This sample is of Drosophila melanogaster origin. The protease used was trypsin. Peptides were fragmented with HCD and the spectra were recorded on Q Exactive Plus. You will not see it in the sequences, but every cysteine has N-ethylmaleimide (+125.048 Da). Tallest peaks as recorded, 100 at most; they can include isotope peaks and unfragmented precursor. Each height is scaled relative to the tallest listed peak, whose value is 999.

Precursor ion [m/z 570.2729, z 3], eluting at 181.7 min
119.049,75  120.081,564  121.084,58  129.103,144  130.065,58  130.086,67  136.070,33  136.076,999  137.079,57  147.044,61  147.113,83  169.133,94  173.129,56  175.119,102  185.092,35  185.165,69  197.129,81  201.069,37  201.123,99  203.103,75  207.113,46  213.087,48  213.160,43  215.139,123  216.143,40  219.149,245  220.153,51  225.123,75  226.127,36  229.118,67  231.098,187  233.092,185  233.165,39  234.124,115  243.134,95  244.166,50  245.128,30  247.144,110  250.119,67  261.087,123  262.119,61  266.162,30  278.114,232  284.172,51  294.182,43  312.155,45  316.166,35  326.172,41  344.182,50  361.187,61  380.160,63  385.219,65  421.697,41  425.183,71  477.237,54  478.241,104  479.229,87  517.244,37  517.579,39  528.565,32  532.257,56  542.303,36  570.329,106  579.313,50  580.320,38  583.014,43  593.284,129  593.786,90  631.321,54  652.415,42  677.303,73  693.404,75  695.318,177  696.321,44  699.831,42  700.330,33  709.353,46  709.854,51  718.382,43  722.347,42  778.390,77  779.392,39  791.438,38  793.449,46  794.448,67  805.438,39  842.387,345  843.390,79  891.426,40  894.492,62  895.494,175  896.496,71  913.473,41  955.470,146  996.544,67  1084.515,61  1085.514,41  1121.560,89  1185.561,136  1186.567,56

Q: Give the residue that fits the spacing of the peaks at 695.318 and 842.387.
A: Here the gap is 147.069, a match for phenylalanine (F) with its residue mass of 147.068.

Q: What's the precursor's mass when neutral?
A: It is 1707.797 Da, since (m/z − 1.00728) × 3 gives that value.

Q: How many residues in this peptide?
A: The peptide is 13 residues long.

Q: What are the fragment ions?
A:
| m/z | ion |
|---|---|
| 147.113 | y1 +K |
| 284.172 | y2 +H |
| 385.219 | y3 +T |
| 532.257 | y4 +M(ox) |
| 695.318 | y5 +Y |
| 842.387 | y6 +F |
| 421.697 | y6++ |
| 955.470 | y7 +I |
| 478.241 | y7++ |
| 1084.515 | y8 +E |
| 1185.561 | y9 +T |
| 593.284 | y9++ |
| 278.114 | b2 +YN |
| 425.183 | b3 +F |
| 129.103 | y1-H2O |
| 130.086 | y1-NH3 |
| 266.162 | y2-H2O |
| 631.321 | y5-CH4SO |
| 677.303 | y5-H2O |
| 778.390 | y6-CH4SO |
| 1121.560 | y9-CH4SO |
| 261.087 | b2-NH3 |
| 250.119 | a2 |
| 173.129 | internal VT-CO |
| 201.123 | internal VT |
| 203.103 | internal TE-CO |
| 213.087 | internal TE-H2O |
| 215.139 | internal EI-CO |
| 219.149 | internal FV-CO |
| 225.123 | internal EI-H2O |
| 231.098 | internal TE |
| 234.124 | internal NF-CO |
| 243.134 | internal EI |
| 247.144 | internal FV |
| 262.119 | internal NF |
| 326.172 | internal TEI-H2O |
| 344.182 | internal TEI |
| 361.187 | internal NFV |
| 477.237 | internal FVTE |
| 120.081 | immonium F |
| 136.076 | immonium Y |
| 121.084 | immonium F 13C |
| 137.079 | immonium Y 13C |
| 216.143 | internal EI-CO 13C |
| 220.153 | internal FV-CO 13C |
| 593.786 | y9++ 13C |
| 696.321 | y5 13C |
| 779.392 | y6-CH4SO 13C |
| 843.390 | y6 13C |
| 1085.514 | y8 13C |
| 1186.567 | y9 13C |

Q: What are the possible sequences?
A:
1) YNFVTEIFYM(ox)THK (0.99)

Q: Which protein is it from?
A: Ubiquitin conjugation factor E4 A (Ube4A, Q9U4F8), residues 417 to 429.

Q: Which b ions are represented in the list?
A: b2 and b3.

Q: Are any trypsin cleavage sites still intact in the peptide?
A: No site was missed.

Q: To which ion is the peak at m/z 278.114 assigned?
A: m/z 278.114 corresponds to b2, i.e. the first 2 residues (YN), charge 1+.